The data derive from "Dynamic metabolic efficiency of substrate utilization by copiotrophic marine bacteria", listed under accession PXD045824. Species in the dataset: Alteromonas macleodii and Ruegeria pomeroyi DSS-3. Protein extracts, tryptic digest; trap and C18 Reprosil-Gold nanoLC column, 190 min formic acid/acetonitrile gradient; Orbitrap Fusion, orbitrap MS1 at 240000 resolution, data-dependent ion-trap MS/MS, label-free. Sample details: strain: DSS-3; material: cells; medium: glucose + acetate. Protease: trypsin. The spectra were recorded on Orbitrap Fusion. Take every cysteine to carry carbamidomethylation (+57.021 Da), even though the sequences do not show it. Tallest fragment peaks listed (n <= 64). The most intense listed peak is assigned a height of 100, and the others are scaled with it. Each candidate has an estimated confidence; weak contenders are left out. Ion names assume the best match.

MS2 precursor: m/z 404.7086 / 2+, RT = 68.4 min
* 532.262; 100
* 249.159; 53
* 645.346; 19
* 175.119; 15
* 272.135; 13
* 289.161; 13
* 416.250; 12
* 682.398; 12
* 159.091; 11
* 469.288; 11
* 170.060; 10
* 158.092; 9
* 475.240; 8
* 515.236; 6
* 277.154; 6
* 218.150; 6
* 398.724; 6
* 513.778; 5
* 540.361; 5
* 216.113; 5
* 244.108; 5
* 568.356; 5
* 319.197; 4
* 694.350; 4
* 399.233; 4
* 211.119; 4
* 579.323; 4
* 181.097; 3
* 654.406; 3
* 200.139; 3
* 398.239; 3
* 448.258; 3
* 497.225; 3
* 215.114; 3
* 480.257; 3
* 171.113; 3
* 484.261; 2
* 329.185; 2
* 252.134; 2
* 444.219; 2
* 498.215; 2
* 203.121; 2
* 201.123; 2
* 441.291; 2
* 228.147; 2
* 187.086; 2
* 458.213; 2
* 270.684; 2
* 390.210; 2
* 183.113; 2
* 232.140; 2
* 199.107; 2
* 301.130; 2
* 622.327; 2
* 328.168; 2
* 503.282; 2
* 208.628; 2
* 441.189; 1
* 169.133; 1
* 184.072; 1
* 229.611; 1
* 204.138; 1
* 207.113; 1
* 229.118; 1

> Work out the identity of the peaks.
175.119 -> y1 +R; 232.140 -> y2 +G; 289.161 -> y3 +G; 475.240 -> y4 +W; 532.262 -> y5 +G; 645.346 -> y6 +L; 277.154 -> b2 +YL; 158.092 -> y1-NH3; 215.114 -> y2-NH3; 272.135 -> y3-NH3; 458.213 -> y4-NH3; 229.611 -> y4-NH3 2+; 515.236 -> y5-NH3; 249.159 -> a2; 171.113 -> int LG; 216.113 -> int GW-CO; 244.108 -> int GW; 301.130 -> int GWG; 159.091 -> immonium W

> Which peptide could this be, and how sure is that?
YLGWGGR (firm)
Looks chimeric with: ARIAGVNIPTAK/3 at m/z 404.25, with 218.150 -> y2; 228.147 -> b2; 319.197 -> y3; 416.250 -> y4; 469.288 -> b5; 568.356 -> b6; 682.398 -> b7